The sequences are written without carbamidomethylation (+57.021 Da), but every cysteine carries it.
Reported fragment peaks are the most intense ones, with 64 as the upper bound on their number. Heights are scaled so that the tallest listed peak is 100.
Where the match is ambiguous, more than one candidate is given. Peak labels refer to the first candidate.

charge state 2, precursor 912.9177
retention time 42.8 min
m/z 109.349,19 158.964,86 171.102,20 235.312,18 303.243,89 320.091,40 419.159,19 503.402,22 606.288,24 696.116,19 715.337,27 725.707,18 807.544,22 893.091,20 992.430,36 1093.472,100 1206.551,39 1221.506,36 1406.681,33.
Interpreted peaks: 992.430 [y9], 1093.472 [y10 +T], 1206.551 [y11 +I], 1406.681 [y13 +SI], 320.091 [b3 +GM(ox)D], 419.159 [b4 +V]
Match: GM(ox)DVSIITSAQTDEEGR
Estimated confidence: 90%
Modifications: oxidation on M2
Monoisotopic mass: 1823.8207 Da
Protein match: Large ribosomal subunit protein uL5 (rplE, P73308)

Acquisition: Sample: Synechocystis sp. PCC 6803. Proteins were proteolysed with trypsin. Note that the instrument was Q Exactive HF.